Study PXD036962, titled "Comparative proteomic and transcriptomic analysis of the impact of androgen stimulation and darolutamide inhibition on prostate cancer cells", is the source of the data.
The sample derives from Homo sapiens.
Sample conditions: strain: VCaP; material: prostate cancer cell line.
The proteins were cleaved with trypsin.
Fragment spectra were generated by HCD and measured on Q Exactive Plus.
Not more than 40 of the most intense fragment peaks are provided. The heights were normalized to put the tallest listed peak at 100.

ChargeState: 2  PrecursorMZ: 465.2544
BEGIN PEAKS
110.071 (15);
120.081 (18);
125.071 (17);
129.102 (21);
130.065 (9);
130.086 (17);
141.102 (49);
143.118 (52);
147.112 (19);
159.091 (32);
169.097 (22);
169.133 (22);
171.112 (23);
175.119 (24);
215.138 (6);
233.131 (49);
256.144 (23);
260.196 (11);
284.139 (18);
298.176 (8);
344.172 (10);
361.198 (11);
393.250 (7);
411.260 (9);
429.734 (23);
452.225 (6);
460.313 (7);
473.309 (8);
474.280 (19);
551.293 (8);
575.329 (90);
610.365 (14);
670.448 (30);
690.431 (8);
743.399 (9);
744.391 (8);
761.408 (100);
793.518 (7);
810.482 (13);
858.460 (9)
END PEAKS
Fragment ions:
- y1, 175.119
- y2, 361.198
- y3, 474.280
- y4, 575.329
- y5, 761.408
- y6, 858.460
- y6^2+, 429.734
- b2, 169.097
- y2-NH3, 344.172
- y5-H2O, 743.399
- b5-H2O, 551.293
- a2, 141.102
- TL internal, 215.138
- PW-CO internal, 256.144
- PW internal, 284.139
- imm W, 159.091
Ranking: {"APWTLWR": "very high"}
PTMs: none
Chemical formula: C46H64N12O9
Mass error: +2.5 ppm
Share of listed intensity explained: 53%
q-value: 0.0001
Precursor neutral mass: 928.494 Da
Residues the ladder does not order: none